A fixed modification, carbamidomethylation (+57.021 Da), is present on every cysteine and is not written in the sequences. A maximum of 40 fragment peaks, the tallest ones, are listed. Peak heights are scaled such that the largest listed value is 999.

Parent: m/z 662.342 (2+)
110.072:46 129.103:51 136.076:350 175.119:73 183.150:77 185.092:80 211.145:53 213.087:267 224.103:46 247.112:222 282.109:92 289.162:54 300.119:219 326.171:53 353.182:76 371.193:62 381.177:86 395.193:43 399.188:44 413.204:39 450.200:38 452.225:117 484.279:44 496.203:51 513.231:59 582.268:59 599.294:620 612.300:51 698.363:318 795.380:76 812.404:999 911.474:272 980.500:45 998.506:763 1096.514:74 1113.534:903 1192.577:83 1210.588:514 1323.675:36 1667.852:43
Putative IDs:
1. LPDSVNVFYNR	99%
PTMs: none | Elemental formula: C60H90N16O18 | Explained intensity: 89% | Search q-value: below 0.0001 | Residues the ladder does not order: none
Fragment ions:
110.072 46 ?
129.103 51 ?
136.076 350 imm. Y
175.119 73 y1
183.150 77 a2
185.092 80 PD-CO internal
211.145 53 b2
213.087 267 PD internal
224.103 46 ?
247.112 222 ?
282.109 92 PDS-H2O internal
289.162 54 y2
300.119 219 PDS internal
326.171 53 b3
353.182 76 ?
371.193 62 ?
381.177 86 ?
395.193 43 b4-H2O
399.188 44 PDSV internal
413.204 39 b4
450.200 38 ?
452.225 117 y3
484.279 44 ?
496.203 51 ?
513.231 59 PDSVN internal
582.268 59 y4-NH3
599.294 620 y4
612.300 51 PDSVNV internal
698.363 318 y5
795.380 76 y6-NH3
812.404 999 y6
911.474 272 y7
980.500 45 y8-H2O
998.506 763 y8
1096.514 74 y9-NH3
1113.534 903 y9
1192.577 83 y10-H2O
1210.588 514 y10
1323.675 36 p
1667.852 43 ?

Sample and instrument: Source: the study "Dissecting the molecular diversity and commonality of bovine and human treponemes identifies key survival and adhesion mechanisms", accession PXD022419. Experimental condition: organism: Treponema phagedenis; material: cell pellet. Cleavage enzyme: trypsin. Run on Q Exactive.